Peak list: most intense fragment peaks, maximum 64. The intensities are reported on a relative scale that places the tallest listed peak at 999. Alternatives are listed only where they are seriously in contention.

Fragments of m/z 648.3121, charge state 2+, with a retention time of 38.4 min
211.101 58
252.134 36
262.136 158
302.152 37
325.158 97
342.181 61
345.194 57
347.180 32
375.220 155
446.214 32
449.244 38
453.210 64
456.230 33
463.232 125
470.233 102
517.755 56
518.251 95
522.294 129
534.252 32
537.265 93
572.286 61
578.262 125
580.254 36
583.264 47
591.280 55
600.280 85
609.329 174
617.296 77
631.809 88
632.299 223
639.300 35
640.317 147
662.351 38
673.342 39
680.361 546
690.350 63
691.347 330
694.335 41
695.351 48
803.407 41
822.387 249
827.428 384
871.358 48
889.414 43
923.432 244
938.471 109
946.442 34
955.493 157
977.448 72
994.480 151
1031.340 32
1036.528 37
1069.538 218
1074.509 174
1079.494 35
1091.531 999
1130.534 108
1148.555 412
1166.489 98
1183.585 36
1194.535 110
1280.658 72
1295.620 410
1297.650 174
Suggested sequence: FGPATMLDGMQK, 99%
Mods: none | Calculated monoisotopic mass: 1294.6050 Da | Error: +3.6 ppm | Share of listed intensity explained: 46% | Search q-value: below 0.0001 | Neutral mass: 1294.610 Da | Residues the ladder does not order: G9-K12
Fragment matches: 463.23 y4 | 578.26 y5 | 691.35 y6 | 822.39 y7 | 923.43 y8 | 994.48 y9 | 1091.53 y10 | 1148.56 y11 | 302.15 b3 | 446.21 y4-NH3 | 673.34 y6-H2O | 453.21 y8-H2O++ | 977.45 y9-NH3 | 1074.51 y10-NH3 | 537.27 y10-H2O++ | 1130.53 y11-H2O | 456.23 b5-H2O | 639.30 parent-H2O++ | 1295.62 parent

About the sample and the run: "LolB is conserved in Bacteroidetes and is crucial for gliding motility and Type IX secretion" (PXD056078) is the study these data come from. Taxonomy: Flavobacterium johnsoniae. The enzyme used for digestion was trypsin. The mass spectrometer was timsTOF Pro.